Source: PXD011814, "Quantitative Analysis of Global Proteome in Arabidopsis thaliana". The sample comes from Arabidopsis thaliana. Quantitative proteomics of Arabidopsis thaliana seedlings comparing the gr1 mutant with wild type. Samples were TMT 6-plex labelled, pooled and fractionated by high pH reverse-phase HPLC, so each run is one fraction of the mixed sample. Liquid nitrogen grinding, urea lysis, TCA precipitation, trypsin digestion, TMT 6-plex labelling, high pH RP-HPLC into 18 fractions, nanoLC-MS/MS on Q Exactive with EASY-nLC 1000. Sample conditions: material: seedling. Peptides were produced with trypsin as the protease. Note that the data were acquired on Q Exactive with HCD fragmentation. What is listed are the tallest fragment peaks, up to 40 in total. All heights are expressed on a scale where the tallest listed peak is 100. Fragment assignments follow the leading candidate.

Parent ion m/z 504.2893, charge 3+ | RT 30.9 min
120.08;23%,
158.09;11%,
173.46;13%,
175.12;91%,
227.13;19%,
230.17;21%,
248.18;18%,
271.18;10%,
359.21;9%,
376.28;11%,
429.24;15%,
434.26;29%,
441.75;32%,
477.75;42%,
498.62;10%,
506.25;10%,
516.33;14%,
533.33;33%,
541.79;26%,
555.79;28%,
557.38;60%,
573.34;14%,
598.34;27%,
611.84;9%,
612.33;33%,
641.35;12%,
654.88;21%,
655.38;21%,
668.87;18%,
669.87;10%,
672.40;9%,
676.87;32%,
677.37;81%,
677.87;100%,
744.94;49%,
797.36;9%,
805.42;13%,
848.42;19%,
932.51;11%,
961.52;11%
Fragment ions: 175.12 -> y1 +R; 557.38 -> y5; 434.26 -> b2 +[TMT6plex]-GF; 533.33 -> b3 +V; 158.09 -> y1-NH3; 271.18 -> y2-NH3; 677.37 -> y6-NH3; 848.42 -> y8-NH3; 961.52 -> y9-NH3; 498.62 -> p-NH3^3; 120.08 -> imm(F); 230.17 -> cleaved tag
Match: [TMT6plex]-GFVLGNDGVLLR plus a sodium ion in place of a proton (+21.982 Da), site not determined - tentative, 40%